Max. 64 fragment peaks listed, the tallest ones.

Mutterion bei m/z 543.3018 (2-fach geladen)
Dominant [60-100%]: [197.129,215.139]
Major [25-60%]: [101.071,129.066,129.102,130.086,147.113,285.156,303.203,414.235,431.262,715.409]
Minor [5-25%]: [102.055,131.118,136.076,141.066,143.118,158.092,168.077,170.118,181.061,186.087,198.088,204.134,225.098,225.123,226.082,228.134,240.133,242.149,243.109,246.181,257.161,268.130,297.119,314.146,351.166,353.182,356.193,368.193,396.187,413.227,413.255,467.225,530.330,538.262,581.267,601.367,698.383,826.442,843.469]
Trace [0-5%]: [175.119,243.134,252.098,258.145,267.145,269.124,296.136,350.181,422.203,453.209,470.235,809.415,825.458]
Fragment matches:
- 147.11: y_1 +K
- 246.18: y_2 +V
- 303.20: y_3 +G
- 431.26: y_4 +Q
- 530.33: y_5 +V
- 601.37: y_6 +A
- 715.41: y_7 +N
- 843.47: y_8 +Q
- 243.13: b_2 +EI
- 129.10: y_1-H2O
- 130.09: y_1-NH3
- 414.24: y_4-NH3
- 698.38: y_7-NH3
- 826.44: y_8-NH3
- 225.12: b_2-H2O
- 353.18: b_3-H2O
- 467.23: b_4-H2O
- 538.26: b_5-H2O
- 102.06: a_1
- 215.14: a_2
- 158.09: int. NA-CO
- 186.09: int. NA
- 228.13: int. VQ
- 242.15: int. IQ
- 243.11: int. QN
- 285.16: int. NAV
- 314.15: int. QNA
- 356.19: int. IQN
- 101.07: imm(Q)
Leading candidate: EIQNAVQGVK
Confidence: 99%
Elemental formula: C46H80N14O16 | Calculated monoisotopic mass: 1084.5877 Da | Precursor mass error: +1.3 ppm | From protein: Clusterin (Clu, P05371) | Taxon: Rattus norvegicus | Measured neutral mass: 1084.589 Da

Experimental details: The sample derives from Rattus norvegicus. Conditions of this sample: method: nanoLC-MS/MS, data-dependent acquisition, label-free. Protease for the digest: trypsin.